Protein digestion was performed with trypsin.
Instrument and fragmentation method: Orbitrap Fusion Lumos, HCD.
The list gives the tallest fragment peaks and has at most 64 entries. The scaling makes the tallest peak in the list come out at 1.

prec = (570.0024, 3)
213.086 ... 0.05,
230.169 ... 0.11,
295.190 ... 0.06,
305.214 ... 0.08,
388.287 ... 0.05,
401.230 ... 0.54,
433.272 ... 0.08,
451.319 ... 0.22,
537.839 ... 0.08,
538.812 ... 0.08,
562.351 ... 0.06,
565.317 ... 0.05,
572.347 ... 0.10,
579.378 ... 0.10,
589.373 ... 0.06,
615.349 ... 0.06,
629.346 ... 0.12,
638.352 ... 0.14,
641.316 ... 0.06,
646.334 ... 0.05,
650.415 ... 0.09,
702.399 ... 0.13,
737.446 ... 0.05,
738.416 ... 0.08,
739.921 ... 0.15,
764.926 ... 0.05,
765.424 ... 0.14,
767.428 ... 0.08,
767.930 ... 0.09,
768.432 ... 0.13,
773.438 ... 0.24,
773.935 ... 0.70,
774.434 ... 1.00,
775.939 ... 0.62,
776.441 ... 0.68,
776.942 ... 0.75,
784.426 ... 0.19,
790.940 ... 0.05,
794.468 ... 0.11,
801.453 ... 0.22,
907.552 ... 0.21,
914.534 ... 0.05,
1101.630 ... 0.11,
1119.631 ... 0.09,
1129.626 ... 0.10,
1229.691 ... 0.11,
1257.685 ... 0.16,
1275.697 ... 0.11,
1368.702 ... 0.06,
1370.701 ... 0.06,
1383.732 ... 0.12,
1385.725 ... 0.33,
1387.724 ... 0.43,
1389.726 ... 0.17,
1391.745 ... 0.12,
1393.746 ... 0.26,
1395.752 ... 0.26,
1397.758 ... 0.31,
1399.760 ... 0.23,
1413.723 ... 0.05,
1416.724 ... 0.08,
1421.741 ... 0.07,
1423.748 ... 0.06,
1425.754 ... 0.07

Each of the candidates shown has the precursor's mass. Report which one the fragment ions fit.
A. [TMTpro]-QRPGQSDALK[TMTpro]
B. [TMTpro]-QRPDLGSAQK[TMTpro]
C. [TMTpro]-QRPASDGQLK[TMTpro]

Best fit: B

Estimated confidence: 99%
Peak annotations:
* 295.190 = b2^2+
* 305.214 = tag ion
* 401.230 = b4^2+
* 433.272 = b1
* 451.319 = y1
* 562.351 = y2-17
* 565.317 = b8^2+
* 572.347 = b2-17
* 579.378 = y2
* 589.373 = b2
* 629.346 = b9^2+
* 650.415 = y3
* 737.446 = y4
* 784.426 = b4-17
* 794.468 = y5
* 801.453 = b4
* 907.552 = y6
* 914.534 = b5
* 1101.630 = y8-18
* 1119.631 = y8
* 1129.626 = b8
* 1229.691 = a9
* 1257.685 = b9